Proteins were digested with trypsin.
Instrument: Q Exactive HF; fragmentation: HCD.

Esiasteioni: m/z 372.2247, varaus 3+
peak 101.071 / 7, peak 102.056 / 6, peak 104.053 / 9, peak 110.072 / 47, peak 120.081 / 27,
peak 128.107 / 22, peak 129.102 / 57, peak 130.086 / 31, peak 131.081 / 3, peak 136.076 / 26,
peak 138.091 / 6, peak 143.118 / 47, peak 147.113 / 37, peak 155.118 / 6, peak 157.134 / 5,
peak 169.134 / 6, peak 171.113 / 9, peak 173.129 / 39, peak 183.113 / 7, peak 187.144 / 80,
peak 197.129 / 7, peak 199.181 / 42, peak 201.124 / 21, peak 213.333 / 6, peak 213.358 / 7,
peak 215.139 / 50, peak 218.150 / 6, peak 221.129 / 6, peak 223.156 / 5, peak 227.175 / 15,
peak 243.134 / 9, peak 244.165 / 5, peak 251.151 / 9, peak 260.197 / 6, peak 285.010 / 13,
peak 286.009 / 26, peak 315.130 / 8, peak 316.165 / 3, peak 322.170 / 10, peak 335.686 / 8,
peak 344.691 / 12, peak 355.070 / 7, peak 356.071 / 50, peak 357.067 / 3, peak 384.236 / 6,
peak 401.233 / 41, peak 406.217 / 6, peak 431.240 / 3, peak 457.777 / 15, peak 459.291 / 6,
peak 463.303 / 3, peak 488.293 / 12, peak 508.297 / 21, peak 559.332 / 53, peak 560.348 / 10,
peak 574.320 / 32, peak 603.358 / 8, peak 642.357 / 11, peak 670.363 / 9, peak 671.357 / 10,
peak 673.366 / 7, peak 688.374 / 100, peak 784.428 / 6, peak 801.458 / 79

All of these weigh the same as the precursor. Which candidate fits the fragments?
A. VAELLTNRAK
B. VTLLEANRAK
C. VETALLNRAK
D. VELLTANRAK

VTLLEANRAK, labeled B. Matches among the b and y ions: 5 for A, 11 for B, 4 for C and 5 for D.

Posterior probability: 99%
What each peak is: y(6)+ at 688.374; TL-CO internal at 187.144; y(7)+ at 801.458; y(1)-H2O+ at 129.102; y(5)+ at 559.332; TL internal at 215.139; LL-CO internal at 199.181; y(7)++ at 401.233; a(2)+ at 173.129; y(1)+ at 147.113; y(1)-NH3+ at 130.086; y(9)++ at 508.297; b(2)+ at 201.124; y(8)++ at 457.777; LL internal at 227.175; y(4)+ at 488.293; y(6)++ at 344.691; y(6)-H2O+ at 670.363; LE internal at 243.134; y(6)-H2O++ at 335.686; EAN internal at 315.130; TL-H2O internal at 197.129; b(2)-H2O+ at 183.113; imm E at 102.056; y(2)+ at 218.150; y(7)-NH3+ at 784.428